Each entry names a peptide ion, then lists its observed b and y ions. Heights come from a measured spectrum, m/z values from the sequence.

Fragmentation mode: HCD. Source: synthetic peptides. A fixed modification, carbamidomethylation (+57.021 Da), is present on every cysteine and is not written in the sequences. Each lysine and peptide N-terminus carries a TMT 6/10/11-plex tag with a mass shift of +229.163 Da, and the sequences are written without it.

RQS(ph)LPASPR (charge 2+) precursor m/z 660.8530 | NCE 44
175.119|100% "y1"
272.172|58% "y2"
359.204|17% "y3"
386.271|58% "b1"
430.241|5% "y4"
514.330|10% "b2"
527.294|66% "y5"
640.378|34% "y6"

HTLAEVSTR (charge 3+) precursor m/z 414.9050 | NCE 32
175.119|53% "y1"
184.118|15% "b1^2+"
234.642|32% "b2^2+"
276.167|8% "y2"
291.184|13% "b3^2+"
326.703|18% "b4^2+"
363.199|48% "y3"
367.229|50% "b1"
391.224|7% "b5^2+"
462.267|66% "y4"
468.277|74% "b2"
581.361|18% "b3"
591.310|52% "y5"
652.398|12% "b4"
662.347|100% "y6"
775.431|6% "y7"
781.441|11% "b5"

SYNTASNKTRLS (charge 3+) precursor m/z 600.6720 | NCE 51
219.134|7% "y2"
317.202|73% "b1"
375.235|12% "y3"
476.283|9% "y4"
480.266|84% "b2"
553.330|8% "y8^2+"
594.308|100% "b3"
695.356|43% "b4"
766.393|21% "b5"
853.425|13% "b6"
947.584|7% "y6"
967.468|10% "b7"

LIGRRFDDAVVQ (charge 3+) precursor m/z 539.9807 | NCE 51
147.076|100% "y1"
246.145|8% "y2"
335.234|8% "b4^2+"
343.254|81% "b1"
413.285|8% "b5^2+"
456.338|34% "b2"
486.819|14% "b6^2+"
513.360|25% "b3"
544.332|69% "b7^2+"
601.846|53% "b8^2+"
669.461|12% "b4"

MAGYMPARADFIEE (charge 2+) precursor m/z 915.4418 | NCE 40
148.060|5% "y1"
277.103|1% "y2"
361.211|57% "b1"
390.187|2% "y3"
432.248|26% "b2"
489.269|50% "b3"
554.286|13% "b8^2+"
647.318|57% "b10^2+"
652.333|100% "b4"
720.852|6% "b11^2+"
777.394|3% "b12^2+"
783.373|86% "b5"
841.915|2% "b13^2+"
879.421|6% "y7"
880.426|4% "b6"
950.458|6% "y8"
951.463|11% "b7"
1047.510|14% "y9"
1178.551|5% "y10"
1293.628|4% "b10"
1341.614|5% "y11"
1398.636|8% "y12"
1469.673|12% "y13"

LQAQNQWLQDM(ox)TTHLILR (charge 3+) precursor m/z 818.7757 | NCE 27
175.119|21% "y1"
288.203|25% "y2"
326.219|4% "y5^2+"
343.254|12% "b1"
376.742|7% "y6^2+"
401.287|21% "y3"
471.313|13% "b2"
500.784|19% "y8^2+"
514.371|24% "y4"
542.350|17% "b3"
558.298|16% "y9^2+"
622.327|20% "y10^2+"
651.430|16% "y5"
670.409|32% "b4"
678.869|24% "y11^2+"
752.478|17% "y6"
771.909|19% "y12^2+"
784.451|24% "b5"
835.938|5% "y13^2+"
853.525|24% "y7"
912.510|100% "b6"
956.989|5% "y15^2+"
970.978|13% "b14^2+"
1000.561|8% "y8"
1027.520|11% "b15^2+"
1056.536|5% "y17^2+"
1084.062|15% "b16^2+"
1098.589|27% "b7"
1115.588|27% "y9"
1140.604|9% "b17^2+"
1211.673|19% "b8"
1243.646|33% "y10"
1356.730|16% "y11"
1454.759|4% "b10"

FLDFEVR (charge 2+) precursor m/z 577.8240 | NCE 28
175.119|33% "y1"
274.187|100% "y2"
377.239|12% "b1"
403.230|1% "y3"
490.323|7% "b2"
550.298|57% "y4"
605.350|75% "b3"
665.325|4% "y5"
752.418|18% "b4"
778.409|8% "y6"
881.461|81% "b5"
980.529|12% "b6"

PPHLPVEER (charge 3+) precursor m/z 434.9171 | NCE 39
175.119|40% "y1"
281.171|50% "b3^2+"
304.162|39% "y2"
315.166|22% "y5^2+"
327.223|42% "b1"
337.713|1% "b4^2+"
424.276|26% "b2"
433.204|24% "y3"
435.774|2% "b6^2+"
532.273|28% "y4"
561.335|77% "b3"
629.325|100% "y5"
674.419|5% "b4"
742.409|6% "y6"

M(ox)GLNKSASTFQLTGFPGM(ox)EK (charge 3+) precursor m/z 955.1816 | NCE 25
376.276|7% "y1"
377.206|1% "b1"
403.718|13% "y5^2+"
477.252|3% "y6^2+"
505.318|2% "y2"
509.810|2% "b5^2+"
553.326|1% "b6^2+"
556.286|2% "y8^2+"
588.844|2% "b7^2+"
612.828|2% "y9^2+"
632.360|2% "b8^2+"
652.354|2% "y3"
682.884|6% "b9^2+"
709.375|2% "y4"
750.392|2% "y11^2+"
756.418|9% "b10^2+"
806.428|50% "y5"
820.448|22% "b11^2+"
876.990|33% "b12^2+"
927.513|29% "b13^2+"
953.496|6% "y6"
956.024|100% "b14^2+"
1010.518|18% "y7"
1029.558|62% "b15^2+"
1111.566|15% "y8"
1224.650|7% "y9"
1244.170|3% "y19^2+"
1244.634|4% "b19^2+"
1352.708|4% "y10"
1499.777|2% "y11"

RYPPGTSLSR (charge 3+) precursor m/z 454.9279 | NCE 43
175.119|66% "y1"
193.639|100% "b1^2+"
262.151|16% "y2"
275.171|9% "b2^2+"
323.697|18% "b3^2+"
359.198|13% "y7^2+"
372.224|9% "b4^2+"
375.235|15% "y3"
386.271|32% "b1"
400.734|8% "b5^2+"
407.725|14% "y8^2+"
451.258|17% "b6^2+"
462.267|31% "y4"
494.774|36% "b7^2+"
549.335|4% "b2"
551.316|6% "b8^2+"
563.315|19% "y5"
594.832|8% "b9^2+"
620.336|57% "y6"
717.389|73% "y7"
800.462|2% "b5"
814.442|22% "y8"
901.509|1% "b6"
977.505|5% "y9"
988.541|4% "b7"

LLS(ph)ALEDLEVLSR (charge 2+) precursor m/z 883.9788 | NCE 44
175.119|71% "y1"
262.151|22% "y2"
343.254|100% "b1"
375.235|19% "y3"
456.338|34% "b2"
474.303|51% "y4"
603.346|8% "y5"
716.430|91% "y6"
807.458|4% "b5"
831.457|16% "y7"
960.500|5% "y8"
1051.527|4% "b7"
1073.584|6% "y9"
1144.621|8% "y10"

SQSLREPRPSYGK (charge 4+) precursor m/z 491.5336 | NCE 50
317.202|68% "b1"
376.276|31% "y1"
390.726|2% "y5^2+"
395.230|2% "b8^3+"
401.243|48% "b5^2+"
433.297|100% "y2"
440.252|3% "y9^3+"
445.261|81% "b2"
465.764|18% "b6^2+"
514.290|32% "b7^2+"
517.303|31% "y7^2+"
532.293|80% "b3"
581.825|2% "y8^2+"
596.361|33% "y3"
645.377|26% "b4"
683.393|33% "y4"
780.445|40% "y5"
794.426|2% "b12^2+"
801.478|3% "b5"
1027.573|5% "b7"

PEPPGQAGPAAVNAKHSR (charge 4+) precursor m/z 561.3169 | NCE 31
175.119|4% "y1"
262.151|1% "y2"
399.210|1% "y3"
414.256|1% "y5^2+"
427.253|32% "y10^3+"
446.260|14% "y11^3+"
456.266|55% "b2"
469.939|3% "y12^3+"
471.278|7% "y6^2+"
520.812|12% "y7^2+"
553.318|33% "b3"
556.330|22% "y8^2+"
563.983|2% "y15^3+"
591.849|19% "y9^2+"
596.334|6% "y16^3+"
640.375|100% "y10^2+"
668.886|89% "y11^2+"
704.405|64% "y12^2+"
707.393|25% "b5"
768.434|5% "y13^2+"
796.945|12% "y14^2+"
835.451|20% "b6"
845.471|4% "y15^2+"
906.488|9% "b7"
941.548|1% "y6"
963.510|13% "b8"